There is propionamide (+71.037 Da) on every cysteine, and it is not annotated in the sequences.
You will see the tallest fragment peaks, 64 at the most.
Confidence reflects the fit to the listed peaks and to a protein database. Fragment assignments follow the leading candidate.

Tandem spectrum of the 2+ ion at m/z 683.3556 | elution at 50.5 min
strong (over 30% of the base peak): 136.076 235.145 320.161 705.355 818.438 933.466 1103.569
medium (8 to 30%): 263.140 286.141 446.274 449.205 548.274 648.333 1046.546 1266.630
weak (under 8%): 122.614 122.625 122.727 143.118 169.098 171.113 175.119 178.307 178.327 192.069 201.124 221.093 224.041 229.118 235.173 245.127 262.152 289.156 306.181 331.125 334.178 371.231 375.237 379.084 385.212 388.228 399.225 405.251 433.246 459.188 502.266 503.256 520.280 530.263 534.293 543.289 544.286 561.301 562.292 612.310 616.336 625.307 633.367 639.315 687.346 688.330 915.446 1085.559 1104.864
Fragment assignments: {"175.12": "y1", "262.15": "y2", "375.24": "y3", "446.27": "y4", "561.30": "y5", "648.33": "y6", "705.36": "y7", "818.44": "y8", "933.47": "y9", "1046.55": "y10", "1103.57": "y11", "1266.63": "y12", "263.14": "b2", "320.16": "b3", "433.25": "b4", "548.27": "b5", "543.29": "y5-H2O", "687.35": "y7-H2O", "688.33": "y7-NH3", "1085.56": "y11-H2O", "625.31": "y12-NH3++", "245.13": "b2-H2O", "530.26": "b5-H2O", "235.15": "a2", "405.25": "a4", "520.28": "a5", "143.12": "int. GL-CO", "171.11": "int. GL", "201.12": "int. IS", "221.09": "int. YG", "229.12": "int. LD", "286.14": "int. GLD", "331.13": "int. GSDA", "334.18": "int. YGL", "399.23": "int. GLDI", "449.21": "int. YGLD", "136.08": "imm(Y)"}
Proposed sequence: VYGLDIGSDAISR, 0.99
Molecular formula: C59H96N16O21
Monoisotopic mass: 1364.6936 Da
Error: +2.2 ppm
Intensity explained: 91%
Backbone bonds with an ion: 12 of 12
Neutral mass: 1364.697 Da

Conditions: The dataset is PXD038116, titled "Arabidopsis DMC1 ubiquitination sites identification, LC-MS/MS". The study asks how the meiotic recombinase DMC1 of Arabidopsis is ubiquitinated and degraded. Recombinant DMC1 expressed in and purified from E. coli was ubiquitinated in vitro and analysed by LC-MS/MS to map ubiquitinated lysines. The sample: organism: Arabidopsis thaliana; material: recombinant DMC1 protein purified from Escherichia coli; treatment: in vitro ubiquitination assay. The proteins were cleaved with trypsin. The peptides were measured on Orbitrap Fusion Lumos.